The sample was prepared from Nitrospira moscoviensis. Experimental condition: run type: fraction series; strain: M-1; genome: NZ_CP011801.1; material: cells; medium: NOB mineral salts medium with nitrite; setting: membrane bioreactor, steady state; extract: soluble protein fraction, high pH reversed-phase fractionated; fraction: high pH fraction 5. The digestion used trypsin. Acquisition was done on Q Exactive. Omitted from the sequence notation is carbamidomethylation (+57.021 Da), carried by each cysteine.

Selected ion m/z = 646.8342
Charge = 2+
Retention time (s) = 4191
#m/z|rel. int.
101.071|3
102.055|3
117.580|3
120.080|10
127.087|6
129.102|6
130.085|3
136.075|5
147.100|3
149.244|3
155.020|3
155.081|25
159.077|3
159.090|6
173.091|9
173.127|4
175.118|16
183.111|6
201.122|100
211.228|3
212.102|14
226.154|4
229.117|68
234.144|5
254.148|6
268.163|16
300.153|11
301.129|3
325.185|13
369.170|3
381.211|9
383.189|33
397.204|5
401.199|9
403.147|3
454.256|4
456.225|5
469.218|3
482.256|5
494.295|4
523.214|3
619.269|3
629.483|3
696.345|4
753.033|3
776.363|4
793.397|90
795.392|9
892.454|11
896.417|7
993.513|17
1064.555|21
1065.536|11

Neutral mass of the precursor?
With 1.00728 as the proton mass, (m/z − 1.00728) × 2 = 1291.654 Da.

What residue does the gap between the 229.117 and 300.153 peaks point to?
Difference 71.036, in line with alanine (A) (residue mass 71.037).

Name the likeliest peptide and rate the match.
- DIATVPNLMYR | 99%

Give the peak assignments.
136.075 = Imm-Y, 155.081 = AT-H2O internal, 173.091 = AT internal, 175.118 = y1, 201.122 = a2, 212.102 = PN internal, 229.117 = b2, 300.153 = b3, 325.185 = PNL internal, 383.189 = b4-H2O, 397.204 = y6^2, 401.199 = b4, 456.225 = PNLM internal, 469.218 = y3, 482.256 = b5-H2O, 696.345 = y5, 776.363 = y6-NH3, 793.397 = y6, 892.454 = y7, 993.513 = y8, 1064.555 = y9